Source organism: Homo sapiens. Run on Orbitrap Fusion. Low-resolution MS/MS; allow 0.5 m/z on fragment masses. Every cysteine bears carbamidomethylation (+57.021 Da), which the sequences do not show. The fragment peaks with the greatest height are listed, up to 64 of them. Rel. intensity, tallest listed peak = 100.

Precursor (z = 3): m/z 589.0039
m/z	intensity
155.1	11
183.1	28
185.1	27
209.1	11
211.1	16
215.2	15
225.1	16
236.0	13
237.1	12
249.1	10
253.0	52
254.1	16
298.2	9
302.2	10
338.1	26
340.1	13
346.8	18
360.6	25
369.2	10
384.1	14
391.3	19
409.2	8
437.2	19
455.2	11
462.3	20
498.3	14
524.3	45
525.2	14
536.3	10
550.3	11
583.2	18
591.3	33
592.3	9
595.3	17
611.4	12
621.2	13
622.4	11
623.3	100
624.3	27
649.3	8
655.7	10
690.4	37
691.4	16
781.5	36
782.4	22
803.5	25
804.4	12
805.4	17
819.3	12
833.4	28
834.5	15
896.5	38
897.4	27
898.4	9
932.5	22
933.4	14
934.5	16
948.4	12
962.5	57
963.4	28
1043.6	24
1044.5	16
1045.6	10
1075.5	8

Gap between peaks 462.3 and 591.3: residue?
A difference of 129.0 is observed; it matches glutamate (E), residue mass 129.0.

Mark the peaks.
155.1: y1; 391.3: y3; 462.3: y4; 524.3: b4; 525.2: b4 isotope; 583.2: precursor-H2O+++; 591.3: y5; 592.3: y5 isotope; 595.3: a5; 623.3: b5; 624.3: b5 isotope; 690.4: y6; 691.4: y6 isotope; 803.5: y7; 804.4: y7 isotope; 833.4: b7 or y14++; 932.5: y8; 933.4: y8 isotope; 962.5: b8; 963.4: b8 isotope; 1075.5: b9

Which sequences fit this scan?
* VR(+10.01)EEVPLELVEAHVK(+8.01) (secure, 99%)

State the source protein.
SWI/SNF complex subunit SMARCC1 (SMARCC1, Q92922), residues 725 to 739.

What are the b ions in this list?
b4, b5, b8 and b9.

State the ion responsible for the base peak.
The peak at m/z 623.3 comes from b5, that is, the first 5 residues (VREEV), charge 1+.

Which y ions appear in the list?
y1, y3, y4, y5, y6, y7 and y8.